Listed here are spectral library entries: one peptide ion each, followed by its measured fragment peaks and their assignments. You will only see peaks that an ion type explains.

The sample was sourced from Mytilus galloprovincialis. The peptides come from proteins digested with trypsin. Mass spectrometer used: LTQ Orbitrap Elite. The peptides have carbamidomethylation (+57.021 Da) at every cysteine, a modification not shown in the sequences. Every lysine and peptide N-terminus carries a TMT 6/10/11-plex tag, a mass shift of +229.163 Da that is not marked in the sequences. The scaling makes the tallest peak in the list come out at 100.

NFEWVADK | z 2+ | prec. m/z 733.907
m/z 120.081 (6) (imm. F)
m/z 159.092 (11) (imm. W)
m/z 230.170 (100) (intact tag)
m/z 316.218 (15) (a1)
m/z 344.213 (38) (b1)
m/z 376.275 (38) (y1)
m/z 463.286 (16) (a2)
m/z 491.278 (18) (b2)
m/z 562.339 (24) (y3)
m/z 592.329 (19) (a3)
m/z 620.323 (63) (b3)
m/z 661.407 (12) (y4)
m/z 778.410 (16) (a4)
m/z 806.404 (33) (b4)
m/z 847.487 (9) (y5)
m/z 905.469 (11) (b5)
ID confidence: very high